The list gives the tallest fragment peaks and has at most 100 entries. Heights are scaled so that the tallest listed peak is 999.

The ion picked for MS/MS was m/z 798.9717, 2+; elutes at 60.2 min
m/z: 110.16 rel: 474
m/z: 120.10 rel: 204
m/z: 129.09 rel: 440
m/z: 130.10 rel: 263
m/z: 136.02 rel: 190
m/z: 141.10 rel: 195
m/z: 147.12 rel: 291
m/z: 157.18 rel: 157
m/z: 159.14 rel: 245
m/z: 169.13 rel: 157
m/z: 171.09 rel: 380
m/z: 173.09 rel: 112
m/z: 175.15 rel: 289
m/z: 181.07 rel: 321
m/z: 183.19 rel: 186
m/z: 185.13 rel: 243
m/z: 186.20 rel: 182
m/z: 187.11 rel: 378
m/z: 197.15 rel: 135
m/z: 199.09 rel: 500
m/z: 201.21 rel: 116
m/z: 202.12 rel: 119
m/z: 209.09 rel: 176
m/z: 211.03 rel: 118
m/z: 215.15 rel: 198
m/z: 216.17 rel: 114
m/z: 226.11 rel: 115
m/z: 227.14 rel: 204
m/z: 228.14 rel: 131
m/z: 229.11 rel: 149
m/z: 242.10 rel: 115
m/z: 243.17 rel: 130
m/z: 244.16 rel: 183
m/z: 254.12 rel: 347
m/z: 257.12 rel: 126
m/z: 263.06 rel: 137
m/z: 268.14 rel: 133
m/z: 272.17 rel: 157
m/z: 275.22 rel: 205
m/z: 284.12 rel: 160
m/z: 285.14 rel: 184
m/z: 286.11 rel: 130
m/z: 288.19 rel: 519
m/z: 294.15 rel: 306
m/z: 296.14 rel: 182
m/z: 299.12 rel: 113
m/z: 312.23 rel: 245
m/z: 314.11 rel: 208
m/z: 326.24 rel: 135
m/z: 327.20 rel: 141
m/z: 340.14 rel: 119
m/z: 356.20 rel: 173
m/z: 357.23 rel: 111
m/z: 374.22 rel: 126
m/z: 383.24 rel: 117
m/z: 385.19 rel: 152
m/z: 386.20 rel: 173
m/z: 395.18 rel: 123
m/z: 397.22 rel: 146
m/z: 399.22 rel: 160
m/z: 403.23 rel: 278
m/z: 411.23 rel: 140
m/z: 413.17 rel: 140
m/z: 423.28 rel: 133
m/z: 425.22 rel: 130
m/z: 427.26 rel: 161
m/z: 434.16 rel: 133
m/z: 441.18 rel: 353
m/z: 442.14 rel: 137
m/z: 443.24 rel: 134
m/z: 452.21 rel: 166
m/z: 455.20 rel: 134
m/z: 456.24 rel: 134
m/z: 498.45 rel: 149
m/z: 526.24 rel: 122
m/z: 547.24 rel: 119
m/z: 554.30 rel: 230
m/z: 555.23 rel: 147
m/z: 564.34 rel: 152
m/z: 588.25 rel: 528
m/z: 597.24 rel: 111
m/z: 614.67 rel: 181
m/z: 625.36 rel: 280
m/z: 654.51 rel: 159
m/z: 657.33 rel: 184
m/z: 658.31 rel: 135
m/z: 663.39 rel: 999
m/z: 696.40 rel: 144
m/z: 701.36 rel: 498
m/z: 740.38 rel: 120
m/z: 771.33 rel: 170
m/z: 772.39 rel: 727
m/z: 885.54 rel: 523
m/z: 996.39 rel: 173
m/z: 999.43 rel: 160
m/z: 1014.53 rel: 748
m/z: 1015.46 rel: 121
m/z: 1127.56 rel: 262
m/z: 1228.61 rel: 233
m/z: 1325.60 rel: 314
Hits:
* ASLPTIELALK(cam)QGAK, fairly confident
Elemental formula: C71H125N19O22
Explained intensity: 36%
Backbone bonds with an ion: 12 of 14
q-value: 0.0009
Measured neutral mass: 1595.929 Da
Stretches of unproven order: A1-S2, G13-A14
Matched peaks:
ion	m/z
y12++	663.39
y9	1014.53
y7	772.39
y5	588.25
y8	885.54
y6	701.36
y1-H2O	129.09
b3-H2O	254.12
y12	1325.60
y1	147.12
y4	403.23
y10	1127.56
b2	159.14
y11	1228.61
y3	275.22
b2-H2O	141.10
a3	244.16
b5-H2O	452.21
b3	272.17
y10++	564.34
y4-H2O	385.19
y3-H2O	257.12
y9 isotope	1015.46

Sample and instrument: The material is from Salmonella phage SPN3US. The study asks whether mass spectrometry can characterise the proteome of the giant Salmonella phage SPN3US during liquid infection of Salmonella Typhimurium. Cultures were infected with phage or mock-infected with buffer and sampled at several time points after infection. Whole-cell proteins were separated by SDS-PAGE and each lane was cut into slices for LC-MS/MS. The sample: material: cells; medium: M9CA medium with glucose. The peptides come from proteins digested with trypsin. The experiment used Orbitrap Fusion Lumos as its mass spectrometer. MS2 resolution: low (0.5 m/z tolerance).